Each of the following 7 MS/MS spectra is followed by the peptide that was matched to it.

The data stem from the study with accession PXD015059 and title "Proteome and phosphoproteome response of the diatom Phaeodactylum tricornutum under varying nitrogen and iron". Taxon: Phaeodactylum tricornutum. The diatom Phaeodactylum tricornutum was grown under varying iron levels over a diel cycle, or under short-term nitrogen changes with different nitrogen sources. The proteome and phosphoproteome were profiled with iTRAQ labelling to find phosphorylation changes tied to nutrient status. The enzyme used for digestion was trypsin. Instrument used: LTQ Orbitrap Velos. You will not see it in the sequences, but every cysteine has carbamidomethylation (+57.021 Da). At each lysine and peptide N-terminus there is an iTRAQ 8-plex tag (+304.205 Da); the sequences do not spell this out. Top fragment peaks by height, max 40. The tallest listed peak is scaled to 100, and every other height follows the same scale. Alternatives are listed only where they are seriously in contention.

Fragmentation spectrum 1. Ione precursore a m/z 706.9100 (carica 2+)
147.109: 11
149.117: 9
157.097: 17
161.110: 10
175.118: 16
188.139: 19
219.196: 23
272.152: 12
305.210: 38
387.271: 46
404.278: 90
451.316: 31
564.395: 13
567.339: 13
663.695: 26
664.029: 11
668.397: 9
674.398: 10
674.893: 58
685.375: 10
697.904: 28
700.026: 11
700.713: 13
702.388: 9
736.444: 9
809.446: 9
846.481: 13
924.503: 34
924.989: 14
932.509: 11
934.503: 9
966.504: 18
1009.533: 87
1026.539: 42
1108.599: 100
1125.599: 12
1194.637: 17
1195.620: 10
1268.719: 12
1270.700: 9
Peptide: VYTGVSDVLR
Match confidence: very strong
Theoretical neutral mass: 1411.7978 Da | Source protein: Uncharacterized protein (PTTT1_LOCUS18269, A0A8J9X361) | Observed mass: 1411.805 Da
Marked peaks:
y1	175.118
whole tag	305.210
y3	387.271
b1	404.278
b2	567.339
b3	668.397
precursor-H2O 2+	697.904
y8	846.481
y9	1009.533
b7	1026.539
b8	1125.599

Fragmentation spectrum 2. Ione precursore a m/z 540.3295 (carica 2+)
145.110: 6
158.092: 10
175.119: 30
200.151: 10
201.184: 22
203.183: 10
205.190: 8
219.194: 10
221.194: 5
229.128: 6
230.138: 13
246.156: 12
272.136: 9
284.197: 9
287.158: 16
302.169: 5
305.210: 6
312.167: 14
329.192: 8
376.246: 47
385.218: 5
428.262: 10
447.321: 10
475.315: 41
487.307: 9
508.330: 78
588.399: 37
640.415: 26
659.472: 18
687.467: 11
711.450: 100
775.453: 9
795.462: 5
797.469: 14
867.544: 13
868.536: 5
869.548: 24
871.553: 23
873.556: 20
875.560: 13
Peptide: AVLVM[Oxidation]AR
Match confidence: very strong
Theoretical neutral mass: 1078.6476 Da | Source protein: Pyruvate kinase (PK4, Q2TSW7) | Observed mass: 1078.644 Da
Marked peaks:
y1-NH3	158.092
y1	175.119
y2-NH3	229.128
y2	246.156
whole tag	305.210
y3-CH4SO	329.192
b1	376.246
y4-CH4SO	428.262
a2	447.321
b2	475.315
precursor-CH4SO 2+	508.330
b3	588.399
y6-CH4SO	640.415
a4	659.472
b4	687.467

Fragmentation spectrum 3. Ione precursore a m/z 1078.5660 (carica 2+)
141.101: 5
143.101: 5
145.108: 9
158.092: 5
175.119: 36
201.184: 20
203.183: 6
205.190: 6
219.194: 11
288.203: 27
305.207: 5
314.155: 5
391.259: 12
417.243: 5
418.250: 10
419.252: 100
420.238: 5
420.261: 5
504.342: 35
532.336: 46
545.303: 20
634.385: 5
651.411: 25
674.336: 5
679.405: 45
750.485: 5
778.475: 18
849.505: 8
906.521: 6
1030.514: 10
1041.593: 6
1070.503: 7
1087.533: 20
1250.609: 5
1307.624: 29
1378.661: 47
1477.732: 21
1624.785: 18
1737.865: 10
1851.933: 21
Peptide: NLFVAGYGPGTTEQELR
Match confidence: very strong
Theoretical neutral mass: 2155.1216 Da | Source protein: Uncharacterized protein (PHATRDRAFT_34096, B7FUQ4) | Observed mass: 2155.117 Da
Marked peaks:
y1-NH3	158.092
y1	175.119
y2	288.203
a1	391.259
y3	417.243
b1	419.252
a2	504.342
b2	532.336
y4	545.303
a3	651.411
y5	674.336
b3	679.405
b4	778.475
b5	849.505
b6	906.521
y9	1030.514
y10-NH3	1070.503
y10	1087.533
y11	1250.609
y12	1307.624
y13	1378.661
y14	1477.732
y15	1624.785
y16	1737.865
b15-NH3	1851.933

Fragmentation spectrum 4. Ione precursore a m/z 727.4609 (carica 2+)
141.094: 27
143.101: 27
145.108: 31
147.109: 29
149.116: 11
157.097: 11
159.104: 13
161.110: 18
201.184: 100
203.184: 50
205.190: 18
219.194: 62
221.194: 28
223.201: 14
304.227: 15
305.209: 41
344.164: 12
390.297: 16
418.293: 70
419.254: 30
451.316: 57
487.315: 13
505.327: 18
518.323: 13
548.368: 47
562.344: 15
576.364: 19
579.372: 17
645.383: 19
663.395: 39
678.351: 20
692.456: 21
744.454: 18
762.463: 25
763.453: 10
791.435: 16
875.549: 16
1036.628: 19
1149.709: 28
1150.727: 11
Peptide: ISASVLQK
Match confidence: very strong
Theoretical neutral mass: 1452.9125 Da | Source protein: Beta-adaptin appendage C-terminal subdomain domain-containing protein (PtAP1/2beta, B7S4C6) | Observed mass: 1452.907 Da
Marked peaks:
whole tag	305.209
a1	390.297
b1	418.293
y1	451.316
b2-H2O	487.315
b2	505.327
a3	548.368
y2-NH3	562.344
b3	576.364
y2	579.372
b4-H2O	645.383
b4	663.395
y3	692.456
b5-H2O	744.454
b5	762.463
b6	875.549
y7	1036.628

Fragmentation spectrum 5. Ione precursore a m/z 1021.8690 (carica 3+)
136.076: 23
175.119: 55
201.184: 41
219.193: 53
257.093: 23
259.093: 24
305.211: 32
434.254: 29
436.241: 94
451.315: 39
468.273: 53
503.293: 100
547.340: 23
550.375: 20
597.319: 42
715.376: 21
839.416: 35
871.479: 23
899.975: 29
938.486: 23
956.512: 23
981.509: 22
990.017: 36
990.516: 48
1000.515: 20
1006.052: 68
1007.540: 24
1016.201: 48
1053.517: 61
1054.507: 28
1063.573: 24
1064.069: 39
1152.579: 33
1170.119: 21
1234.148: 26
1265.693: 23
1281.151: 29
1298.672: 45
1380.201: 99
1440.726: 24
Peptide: YEQNVDVISGPTPLFIDRPDLSQR
Match confidence: very strong
Theoretical neutral mass: 3062.5980 Da | Source protein: Uncharacterized protein (PTTT1_LOCUS43654, A0A8J9SF11) | Observed mass: 3062.585 Da
Marked peaks:
imm. Y	136.076
y1	175.119
whole tag	305.211
y7 2+	436.241
b1	468.273
y4	503.293
b2	597.319
y6	715.376
b4	839.416
y7	871.479
y16 2+	899.975
b5	938.486
y17 2+	956.512
y18 2+	1006.052
precursor-NH3 3+	1016.201
b6	1053.517
y19 2+	1063.573
y19 2+ 13C	1064.069
b7	1152.579
y21 2+	1170.119
y22 2+	1234.148
b20 2+	1281.151
y23 2+	1298.672

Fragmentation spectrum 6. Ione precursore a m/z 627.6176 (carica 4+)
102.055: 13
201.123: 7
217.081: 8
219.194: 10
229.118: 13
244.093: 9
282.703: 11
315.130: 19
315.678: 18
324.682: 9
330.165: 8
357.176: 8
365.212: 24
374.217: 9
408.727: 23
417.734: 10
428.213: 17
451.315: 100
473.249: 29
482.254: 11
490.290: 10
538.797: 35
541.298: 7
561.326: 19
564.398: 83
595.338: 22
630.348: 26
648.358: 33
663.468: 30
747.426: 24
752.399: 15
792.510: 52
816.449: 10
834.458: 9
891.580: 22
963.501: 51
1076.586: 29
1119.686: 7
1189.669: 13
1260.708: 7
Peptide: GGAASVSELLAQDLVEVLK
Match confidence: very strong
Theoretical neutral mass: 2506.4468 Da | Source protein: UDENN domain-containing protein (PHATRDRAFT_42592, B7FNV0) | Observed mass: 2506.441 Da
Marked peaks:
imm. E	102.055
DL-CO internal	201.123
SE internal	217.081
DL internal	229.118
QD internal	244.093
y2 2+	282.703
AQD internal	315.130
SEL internal	330.165
QDL internal	357.176
LAQD internal	428.213
y1	451.315
b3	490.290
b4	561.326
y2	564.398
b5-H2O	630.348
b5	648.358
y3	663.468
b6	747.426
y4	792.510
b7-H2O	816.449
b7	834.458
y5	891.580
b8	963.501
b9	1076.586
y7	1119.686
b10	1189.669
b11	1260.708

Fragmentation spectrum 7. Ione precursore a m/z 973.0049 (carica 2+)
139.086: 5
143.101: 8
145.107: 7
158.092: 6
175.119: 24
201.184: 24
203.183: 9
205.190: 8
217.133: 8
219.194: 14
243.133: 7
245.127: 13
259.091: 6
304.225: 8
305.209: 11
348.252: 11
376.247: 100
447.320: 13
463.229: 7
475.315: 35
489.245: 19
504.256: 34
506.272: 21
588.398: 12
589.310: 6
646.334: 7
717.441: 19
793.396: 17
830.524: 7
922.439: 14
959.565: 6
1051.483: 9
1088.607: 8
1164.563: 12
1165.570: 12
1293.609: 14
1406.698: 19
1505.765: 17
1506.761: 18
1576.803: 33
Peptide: AVLELEEFGM[Oxidation]PFSR
Match confidence: very strong
Theoretical neutral mass: 1943.9970 Da | Source protein: Succinate dehydrogenase [ubiquinone] flavoprotein subunit, mitochondrial (SDH1, B5Y5N6) | Observed mass: 1943.995 Da
Marked peaks:
y1-NH3	158.092
y1	175.119
PF-CO internal	217.133
LE internal	243.133
PF internal	245.127
EE internal	259.091
whole tag	305.209
a1	348.252
b1	376.247
a2	447.320
b2	475.315
y4-NH3	489.245
y4	506.272
b3	588.398
y5-CH4SO	589.310
b4	717.441
y7-CH4SO	793.396
b5	830.524
y8-CH4SO	922.439
b6	959.565
y9-CH4SO	1051.483
b7	1088.607
y10-CH4SO	1164.563
y10-CH4SO 13C	1165.570
y11-CH4SO	1293.609